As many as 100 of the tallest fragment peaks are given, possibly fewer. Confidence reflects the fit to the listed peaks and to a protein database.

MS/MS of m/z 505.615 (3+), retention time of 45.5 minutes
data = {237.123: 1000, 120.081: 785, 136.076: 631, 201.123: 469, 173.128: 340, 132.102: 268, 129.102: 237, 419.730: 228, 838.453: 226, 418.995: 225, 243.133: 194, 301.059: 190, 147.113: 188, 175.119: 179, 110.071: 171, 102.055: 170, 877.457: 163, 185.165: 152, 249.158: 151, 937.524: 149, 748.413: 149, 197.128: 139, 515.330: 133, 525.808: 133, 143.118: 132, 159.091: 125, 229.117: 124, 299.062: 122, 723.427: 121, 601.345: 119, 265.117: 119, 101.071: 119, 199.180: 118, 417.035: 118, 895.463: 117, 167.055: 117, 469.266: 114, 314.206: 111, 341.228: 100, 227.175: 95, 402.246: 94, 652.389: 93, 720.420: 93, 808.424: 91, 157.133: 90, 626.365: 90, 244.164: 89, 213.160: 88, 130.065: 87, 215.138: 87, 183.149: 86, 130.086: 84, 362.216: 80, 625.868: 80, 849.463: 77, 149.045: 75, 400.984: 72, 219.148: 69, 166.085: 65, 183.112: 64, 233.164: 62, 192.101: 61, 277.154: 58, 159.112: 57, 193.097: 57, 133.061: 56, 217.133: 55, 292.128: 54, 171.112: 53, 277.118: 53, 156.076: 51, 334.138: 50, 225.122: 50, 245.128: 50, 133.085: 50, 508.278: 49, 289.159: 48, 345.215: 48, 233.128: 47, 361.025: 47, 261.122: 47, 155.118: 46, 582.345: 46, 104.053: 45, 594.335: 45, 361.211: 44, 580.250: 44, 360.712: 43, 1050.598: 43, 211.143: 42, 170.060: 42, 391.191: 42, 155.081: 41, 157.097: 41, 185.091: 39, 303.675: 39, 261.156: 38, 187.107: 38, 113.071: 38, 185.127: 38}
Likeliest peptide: TYSLLVDAHLINR
Estimated probability: 99%
Mods: none
Intensity explained: 33%
Neutral mass: 1513.823 Da
Annotated peaks: 110.07 -> Imm-H, 136.08 -> Imm-Y, 175.12 -> y1, 237.12 -> a2, 265.12 -> b2, 289.16 -> y2, 314.21 -> int. SLL, 334.14 -> b3-18, 362.22 -> y6(2+), 402.25 -> y3, 419.73 -> y7(2+), 469.27 -> y8(2+), 515.33 -> y4, 525.81 -> y9(2+), 582.35 -> y10(2+), 625.87 -> y11(2+), 626.37 -> y11(2+)+i, 652.39 -> y5, 723.43 -> y6, 838.45 -> y7, 937.52 -> y8, 1050.60 -> y9

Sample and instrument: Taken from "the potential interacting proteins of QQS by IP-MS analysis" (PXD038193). The biological material was derived from Arabidopsis thaliana. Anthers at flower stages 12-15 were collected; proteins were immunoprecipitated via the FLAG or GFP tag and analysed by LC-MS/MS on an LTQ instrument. The sample: material: anthers; time: flower stage 12-15; genotype: QQS overexpression (35S:QQS-Flag); extract: anti-FLAG immunoprecipitation. Digestion enzyme: trypsin. Instrument: LTQ (fragmentation by HCD).